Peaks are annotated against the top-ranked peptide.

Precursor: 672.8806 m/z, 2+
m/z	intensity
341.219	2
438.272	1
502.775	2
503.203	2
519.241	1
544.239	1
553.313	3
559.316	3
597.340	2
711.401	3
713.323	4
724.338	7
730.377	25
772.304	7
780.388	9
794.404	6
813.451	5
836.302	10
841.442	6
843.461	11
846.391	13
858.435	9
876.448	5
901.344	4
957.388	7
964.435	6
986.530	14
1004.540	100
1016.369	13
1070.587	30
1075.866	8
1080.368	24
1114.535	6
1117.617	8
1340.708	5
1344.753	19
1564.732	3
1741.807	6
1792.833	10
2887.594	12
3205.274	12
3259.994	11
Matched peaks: y8 = 1004.540, b9 = 1070.587, internal-PLFKED = 730.377, precursor = 1344.753, y8-H2O = 986.530, y9 = 1117.617, y6 = 794.404, y9++ = 559.316, y8++ = 502.775, b3 = 341.219, b4 = 438.272, y4 = 519.241
Peptide matches:
- NILPLFKEDQK: 0.99
PTMs: none
Calculated mass: 1343.7449 Da
Mass error: +1.3 ppm
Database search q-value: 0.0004
Protein match: Stage V sporulation protein T (spoVT, Q180Z9)
Protein's organism: Clostridioides difficile

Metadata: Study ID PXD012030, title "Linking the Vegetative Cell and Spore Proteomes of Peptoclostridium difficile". This one is from Clostridioides difficile 630. Experimental condition: strain: 630; method: 15N metabolic labelling; ZIC-HILIC fractionation; nanoLC FT-ICR MS/MS. The protease here was trypsin.